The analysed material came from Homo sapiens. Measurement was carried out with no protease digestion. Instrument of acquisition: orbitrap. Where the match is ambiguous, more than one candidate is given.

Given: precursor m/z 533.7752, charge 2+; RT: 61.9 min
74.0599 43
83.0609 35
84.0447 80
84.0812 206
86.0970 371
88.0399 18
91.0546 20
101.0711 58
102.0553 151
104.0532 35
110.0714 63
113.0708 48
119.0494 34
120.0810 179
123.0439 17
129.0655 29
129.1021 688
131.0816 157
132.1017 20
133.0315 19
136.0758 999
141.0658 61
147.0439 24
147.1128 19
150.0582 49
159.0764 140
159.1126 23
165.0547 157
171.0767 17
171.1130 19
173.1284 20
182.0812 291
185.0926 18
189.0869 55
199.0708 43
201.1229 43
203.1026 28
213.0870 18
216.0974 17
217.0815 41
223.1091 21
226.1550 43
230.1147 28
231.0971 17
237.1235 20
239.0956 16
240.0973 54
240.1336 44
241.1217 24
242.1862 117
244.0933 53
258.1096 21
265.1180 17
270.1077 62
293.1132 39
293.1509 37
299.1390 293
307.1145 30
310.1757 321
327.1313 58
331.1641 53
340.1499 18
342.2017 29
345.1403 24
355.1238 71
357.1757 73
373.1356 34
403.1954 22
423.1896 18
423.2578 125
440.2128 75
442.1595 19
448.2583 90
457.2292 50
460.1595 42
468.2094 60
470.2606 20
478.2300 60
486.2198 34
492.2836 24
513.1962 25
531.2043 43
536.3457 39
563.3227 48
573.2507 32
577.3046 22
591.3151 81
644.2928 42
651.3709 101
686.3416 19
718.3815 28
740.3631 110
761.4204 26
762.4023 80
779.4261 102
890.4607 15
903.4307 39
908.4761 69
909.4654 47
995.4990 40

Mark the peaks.
y1 at 182.0812, y2 at 310.1757, y3 at 423.2578, y4 at 536.3457, y5 at 651.3709, y6 at 779.4261, y7 at 908.4761, y8 at 995.4990, b2 at 159.0764, b5 at 531.2043, b6 at 644.2928, y2-17 at 293.1509, y6-18 at 761.4204, y6-17 at 762.4023, y7-18 at 890.4607, b2-18 at 141.0658, b3-18 at 270.1077, b5-18 at 513.1962, a2 at 131.0816, SE-28 internal at 189.0869, SE-18 internal at 199.0708, QD-28 internal at 216.0974, SE internal at 217.0815, EQ-28 internal at 230.1147, EQ-18 internal at 240.0973, LK internal at 242.1862, QD internal at 244.0933, EQ internal at 258.1096, SEQ-18 internal at 327.1313, DIL internal at 342.2017, SEQ internal at 345.1403, EQD-18 internal at 355.1238, QDI internal at 357.1757, EQD internal at 373.1356, QDIL internal at 470.2606, EQDI internal at 486.2198, imm. E-18 at 84.0447, imm. K-17 at 84.0812, imm. L/I at 86.0970, imm. D at 88.0399, imm. Q at 101.0711, imm. E at 102.0553, imm. Y at 136.0758

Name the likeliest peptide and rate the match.
ASEQDILKY
Probability correct: 0.99
Competing matches: none